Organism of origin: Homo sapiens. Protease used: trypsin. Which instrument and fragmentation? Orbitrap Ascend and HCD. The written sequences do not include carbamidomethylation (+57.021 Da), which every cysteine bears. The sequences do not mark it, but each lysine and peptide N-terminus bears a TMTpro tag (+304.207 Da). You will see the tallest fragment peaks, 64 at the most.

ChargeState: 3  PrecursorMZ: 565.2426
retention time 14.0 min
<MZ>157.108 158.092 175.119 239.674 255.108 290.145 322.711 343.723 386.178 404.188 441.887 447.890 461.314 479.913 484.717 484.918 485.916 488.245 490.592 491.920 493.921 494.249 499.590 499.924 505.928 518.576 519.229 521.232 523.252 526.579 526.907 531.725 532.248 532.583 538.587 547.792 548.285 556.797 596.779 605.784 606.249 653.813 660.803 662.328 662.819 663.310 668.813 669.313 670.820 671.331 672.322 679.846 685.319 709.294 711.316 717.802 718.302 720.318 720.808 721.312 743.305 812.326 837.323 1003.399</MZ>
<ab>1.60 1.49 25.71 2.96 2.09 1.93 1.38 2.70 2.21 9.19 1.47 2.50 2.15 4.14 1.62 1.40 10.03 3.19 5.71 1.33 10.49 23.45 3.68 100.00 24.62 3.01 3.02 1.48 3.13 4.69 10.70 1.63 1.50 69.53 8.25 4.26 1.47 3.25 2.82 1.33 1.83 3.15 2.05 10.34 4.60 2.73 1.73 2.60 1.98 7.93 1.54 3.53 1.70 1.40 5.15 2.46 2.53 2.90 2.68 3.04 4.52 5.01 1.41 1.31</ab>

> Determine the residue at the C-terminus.
R, arginine.

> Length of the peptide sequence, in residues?
10 residues long.

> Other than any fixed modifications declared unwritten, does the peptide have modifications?
Yes, report phosphorylation on S2 and phosphorylation on S4.

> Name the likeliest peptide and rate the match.
RS[Phospho]RS[Phospho]HSDNDR, probability 98%

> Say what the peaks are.
* 157.108 = y1-H2O
* 158.092 = y1-NH3
* 175.119 = y1
* 290.145 = y2
* 343.723 = b3-H3PO4++
* 386.178 = y3-H2O
* 404.188 = y3
* 461.314 = b1
* 484.717 = y8-H3PO4++
* 532.583 = precursor-H3PO4+++
* 596.779 = b7-H3PO4++
* 606.249 = y5
* 711.316 = b9-H3PO4++
* 743.305 = y6
* 812.326 = y7-H3PO4

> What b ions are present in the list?
b1.

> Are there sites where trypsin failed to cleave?
Uncut after R1 and R3; total 2.

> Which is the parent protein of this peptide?
Serine/arginine-rich splicing factor 10 (SRSF10, O75494), residues 155 to 164.

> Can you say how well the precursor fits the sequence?
Using the theoretical m/z of 565.2424, one obtains an error of +0.3 ppm.